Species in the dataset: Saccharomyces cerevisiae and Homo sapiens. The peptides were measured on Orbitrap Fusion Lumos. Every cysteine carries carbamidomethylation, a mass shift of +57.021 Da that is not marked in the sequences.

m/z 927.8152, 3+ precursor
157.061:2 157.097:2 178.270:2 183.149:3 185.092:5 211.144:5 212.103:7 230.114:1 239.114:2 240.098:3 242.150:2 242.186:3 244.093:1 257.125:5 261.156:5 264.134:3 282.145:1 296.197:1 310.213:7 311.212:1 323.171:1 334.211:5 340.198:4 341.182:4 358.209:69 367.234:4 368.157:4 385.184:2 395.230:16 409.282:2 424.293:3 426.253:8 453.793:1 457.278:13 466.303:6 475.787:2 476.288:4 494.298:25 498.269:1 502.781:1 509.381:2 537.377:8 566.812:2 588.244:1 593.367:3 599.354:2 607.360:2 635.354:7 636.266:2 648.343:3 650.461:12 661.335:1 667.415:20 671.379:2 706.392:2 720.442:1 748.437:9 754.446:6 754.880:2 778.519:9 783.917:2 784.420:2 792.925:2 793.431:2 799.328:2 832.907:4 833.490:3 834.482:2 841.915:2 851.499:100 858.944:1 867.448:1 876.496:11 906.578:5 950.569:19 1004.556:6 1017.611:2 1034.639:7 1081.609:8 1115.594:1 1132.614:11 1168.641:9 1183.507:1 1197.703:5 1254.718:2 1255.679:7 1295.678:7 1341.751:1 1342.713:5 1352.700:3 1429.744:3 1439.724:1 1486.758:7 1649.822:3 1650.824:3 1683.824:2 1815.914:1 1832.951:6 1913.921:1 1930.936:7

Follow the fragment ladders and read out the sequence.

Precursor m/z = 927.8152, charge = 3+, neutral mass = 2780.424 Da.

y ladder (C-terminus first), start = water + proton (19.018):
y2 261.156: +242.138 = a gap that fits E + L/I, or K + N (order open)
y3 358.209: +97.053 = P
y4 457.278: +99.069 = V
y6 667.415: +210.137 = a gap that fits L/I + P (order open)
y7 754.446: +87.031 = S
y8 851.499: +97.053 = P
y9 950.569: +99.070 = V
y10 1081.609: +131.040 = M
y11 1168.641: +87.032 = S
y12 1255.679: +87.038 = S
y13 1342.713: +87.034 = S
y14 1429.744: +87.031 = S
y15 1486.758: +57.014 = G
y16 1649.822: +163.064 = Y
From: last y ion; to: whole peptide (MH+); difference: 1131.61 = a gap that this step does not resolve

b-ion series, N-terminus onward, starting at 1.007 (a proton):
b2 242.186: +241.179 = a gap that fits K + L/I (order open)
b? 635.354: +393.168 = a gap that this step does not resolve
b? 748.437: +113.083 = L/I
b? 876.496: +128.059 = Q
b? 1004.556: +128.060 = Q
b? 1132.614: +128.058 = Q
b? 1295.678: +163.064 = Y
b? 1352.700: +57.022 = G
b? 1439.724: +87.024 = S
b? 1930.936: +491.212 = a gap that this step does not resolve

The steps fix [241.179][393.168]LQQQYGSSSSMVPS[210.137]VP[242.138], where a mass stands for residues that they leave open. L is written for L/I.

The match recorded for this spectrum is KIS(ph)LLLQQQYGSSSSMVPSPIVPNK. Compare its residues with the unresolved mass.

Gap 241.179 -> KI (241.179)
Gap 393.168 -> S(ph)LL (393.166)
Gap 210.137 -> PI (210.137)
Gap 242.138 -> NK (242.138)
The peptide's calculated mass is 2780.418 Da.

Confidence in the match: very strong
Interpreted peaks:
internal PS-CO 157.097
internal PI-CO 183.149
internal PS 185.092
internal PI 211.144
internal PN 212.103
internal LQ 242.150
b2 242.186
internal QQ 257.125
y2 261.156
internal PSP-H2O 264.134
internal PSP 282.145
internal PIV 310.213
internal PIV iso1 311.212
y6^2 334.211
y3-H2O 340.198
y3-NH3 341.182
y3 358.209
internal QQQ 385.184
internal PSPI 395.230
b4-H3PO4 424.293
y8^2 426.253
b8-H3PO4^2 453.793
y4 457.278
y9^2 475.787
internal PSPIV 494.298
internal LQQQ 498.269
b8^2 502.781
b5-H3PO4 537.377
b9^2 566.812
b10-H3PO4^2 599.354
a5 607.360
b5 635.354
b10^2 648.343
b6-H3PO4 650.461
y6 667.415
b12-H3PO4^2 671.379
a6 720.442
b6 748.437
y7 754.446
b13-H2O^2 754.880
b7-H3PO4 778.519
y8-H2O 833.490
y8-H2O iso1 834.482
b15-H2O^2 841.915
y8 851.499
b16-H3PO4^2 867.448
b7 876.496
b8-H3PO4 906.578
y9 950.569
b8 1004.556
b9-H3PO4 1034.639
y10 1081.609
b9-NH3 1115.594
b9 1132.614
y11 1168.641
b10-H3PO4 1197.703
b11-H3PO4 1254.718
y12 1255.679
b10 1295.678
b12-H3PO4 1341.751
y13 1342.713
b11 1352.700
y14 1429.744
b12 1439.724
y15 1486.758
y16 1649.822
y16 iso1 1650.824
b17-H3PO4 1832.951
b17-NH3 1913.921
b17 1930.936